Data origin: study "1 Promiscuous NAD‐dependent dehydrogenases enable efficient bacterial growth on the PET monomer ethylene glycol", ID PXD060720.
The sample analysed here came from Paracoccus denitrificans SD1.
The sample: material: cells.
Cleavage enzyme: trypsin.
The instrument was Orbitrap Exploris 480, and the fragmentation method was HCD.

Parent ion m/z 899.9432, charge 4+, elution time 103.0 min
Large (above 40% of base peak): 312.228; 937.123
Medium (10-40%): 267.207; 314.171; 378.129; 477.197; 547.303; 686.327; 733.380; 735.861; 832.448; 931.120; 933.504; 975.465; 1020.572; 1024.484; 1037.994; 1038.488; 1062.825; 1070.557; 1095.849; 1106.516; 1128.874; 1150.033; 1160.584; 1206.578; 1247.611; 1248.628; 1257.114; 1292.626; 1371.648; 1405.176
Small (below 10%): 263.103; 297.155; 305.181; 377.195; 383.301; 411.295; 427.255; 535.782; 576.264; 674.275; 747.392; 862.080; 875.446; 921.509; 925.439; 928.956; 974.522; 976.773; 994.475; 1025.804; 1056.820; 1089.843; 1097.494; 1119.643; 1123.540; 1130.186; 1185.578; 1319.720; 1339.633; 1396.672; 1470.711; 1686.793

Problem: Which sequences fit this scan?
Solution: VLVVDFDPQATLSHSMGLTDVGEDHTVWGIMAR (confidence 0.99)

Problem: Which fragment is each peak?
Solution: 377.20 is y(3), 547.30 is y(5), 733.38 is y(6), 832.45 is y(7), 933.50 is y(8), 1070.56 is y(9), 535.78 is y(9)++, 1185.58 is y(10), 1371.65 is y(12), 686.33 is y(12)++, 1470.71 is y(13), 735.86 is y(13)++, 1686.79 is y(15), 928.96 is y(17)++, 994.48 is y(18)++, 1037.99 is y(19)++, 1106.52 is y(20)++, 1150.03 is y(21)++, 1292.63 is y(24)++, 862.08 is y(24)+++, 1405.18 is y(26)++, 937.12 is y(26)+++, 975.47 is y(27)+++, 1024.48 is y(28)+++, 1062.83 is y(29)+++, 1095.85 is y(30)+++, 1128.87 is y(31)+++, 312.23 is b(3), 411.30 is b(4), 1396.67 is y(26)-NH3++, 383.30 is a(4), 263.10 is int DF, 297.16 is int PQA, 314.17 is int VVD, 378.13 is int DFD, 427.26 is int LVVD, 477.20 is int VDFD, 1038.49 is y(19)++ isotope
Likely interfering peptide: TDLLLHEVVVEAMSGEVQDVEVSAK, charge 3, m/z 899.79; its peaks: 305.18 is y(3), 747.39 is y(7), 875.45 is y(8), 921.51 is b(8), 974.52 is y(9), 1020.57 is b(9), 1119.64 is b(10), 1160.58 is y(11), 1247.61 is y(12), 1319.72 is b(12)